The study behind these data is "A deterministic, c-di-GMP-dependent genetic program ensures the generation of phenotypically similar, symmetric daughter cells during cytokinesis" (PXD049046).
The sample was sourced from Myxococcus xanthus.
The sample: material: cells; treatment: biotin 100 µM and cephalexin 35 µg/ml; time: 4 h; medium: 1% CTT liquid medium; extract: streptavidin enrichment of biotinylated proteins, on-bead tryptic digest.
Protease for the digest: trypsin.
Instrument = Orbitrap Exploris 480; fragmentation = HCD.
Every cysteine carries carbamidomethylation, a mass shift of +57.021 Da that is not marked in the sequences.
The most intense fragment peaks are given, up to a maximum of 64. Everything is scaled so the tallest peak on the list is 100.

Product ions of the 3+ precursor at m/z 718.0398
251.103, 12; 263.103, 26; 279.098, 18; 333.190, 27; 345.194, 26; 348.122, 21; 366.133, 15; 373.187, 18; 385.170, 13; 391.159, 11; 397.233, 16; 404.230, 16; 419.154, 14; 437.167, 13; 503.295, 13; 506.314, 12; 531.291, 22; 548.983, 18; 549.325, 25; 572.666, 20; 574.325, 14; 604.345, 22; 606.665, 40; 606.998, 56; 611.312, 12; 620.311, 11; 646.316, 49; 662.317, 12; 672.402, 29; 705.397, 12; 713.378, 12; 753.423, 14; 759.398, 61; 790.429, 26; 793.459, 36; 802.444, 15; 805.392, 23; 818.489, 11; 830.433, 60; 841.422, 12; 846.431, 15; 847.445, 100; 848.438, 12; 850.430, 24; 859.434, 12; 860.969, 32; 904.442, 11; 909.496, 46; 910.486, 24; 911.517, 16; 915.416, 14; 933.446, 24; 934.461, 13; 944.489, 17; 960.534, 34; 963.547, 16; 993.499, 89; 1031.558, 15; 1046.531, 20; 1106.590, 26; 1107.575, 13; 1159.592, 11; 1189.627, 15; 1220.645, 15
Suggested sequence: AFAGATTGQQLLYALDEQVR
Confidence: 0.90
Precursor mass error: +0.7 ppm | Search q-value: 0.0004 | Measured neutral mass: 2151.098 Da
Identified fragments: 531.291 [y4] | 646.316 [y5] | 759.398 [y6] | 830.433 [y7] | 993.499 [y8] | 1106.590 [y9] | 620.311 [b7] | 805.392 [b9] | 933.446 [b10] | 1046.531 [b11] | 1159.592 [b12] | 859.434 [y15-17(2+)] | 915.416 [b10-18]